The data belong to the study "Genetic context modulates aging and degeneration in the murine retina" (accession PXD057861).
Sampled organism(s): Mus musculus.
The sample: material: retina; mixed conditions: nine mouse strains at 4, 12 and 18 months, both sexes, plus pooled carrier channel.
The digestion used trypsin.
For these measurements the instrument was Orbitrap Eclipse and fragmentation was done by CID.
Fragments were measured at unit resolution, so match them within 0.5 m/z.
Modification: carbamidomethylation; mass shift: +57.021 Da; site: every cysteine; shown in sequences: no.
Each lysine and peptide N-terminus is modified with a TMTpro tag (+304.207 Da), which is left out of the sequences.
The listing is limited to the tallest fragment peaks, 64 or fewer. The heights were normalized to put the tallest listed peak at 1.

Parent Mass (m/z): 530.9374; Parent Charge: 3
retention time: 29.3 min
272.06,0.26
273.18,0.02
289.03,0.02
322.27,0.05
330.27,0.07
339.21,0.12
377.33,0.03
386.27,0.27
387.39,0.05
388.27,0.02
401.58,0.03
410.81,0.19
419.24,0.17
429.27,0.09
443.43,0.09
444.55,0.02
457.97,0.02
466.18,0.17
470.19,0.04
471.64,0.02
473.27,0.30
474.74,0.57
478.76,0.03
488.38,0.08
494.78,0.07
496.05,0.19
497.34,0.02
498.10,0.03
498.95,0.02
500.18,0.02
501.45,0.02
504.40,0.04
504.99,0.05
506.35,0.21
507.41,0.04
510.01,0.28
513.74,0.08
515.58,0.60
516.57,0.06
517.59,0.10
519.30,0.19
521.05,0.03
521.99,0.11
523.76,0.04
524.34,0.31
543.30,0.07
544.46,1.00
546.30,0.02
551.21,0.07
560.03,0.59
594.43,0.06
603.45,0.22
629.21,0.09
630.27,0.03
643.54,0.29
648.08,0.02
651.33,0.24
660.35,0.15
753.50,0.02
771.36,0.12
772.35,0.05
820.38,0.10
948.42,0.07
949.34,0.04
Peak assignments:
mz,ion
544.46,y_5
515.58,b_7-H2O++
560.03,b_8++
474.74,b_6++
524.34,b_7++
473.27,y_4
386.27,y_3
272.06,y_2
651.33,b_10-H2O++
603.45,b_3 or b_9++
506.35,b_2
410.81,b_5++
419.24,b_1
660.35,b_4 or b_10++
771.36,y_7
820.38,b_5
488.38,b_2-H2O
543.30,y_10++
948.42,b_6
494.78,y_9++
772.35,y_7 isotope
322.27,y_6++
387.39,y_3 isotope
507.41,b_2 isotope
949.34,b_6 isotope
Candidate peptides:
1) NSPGCQVASNPR	high, 99%
Mods: only the fixed ones; Chemical formula: C58[13C]7H108N20[15N]2O22S; Mass error: -0.1 ppm; Intensity explained: 69%; Cleavages seen: 9 of 11; Species: Mus musculus; Residues whose order the peaks leave open: G4-C5, P11-R12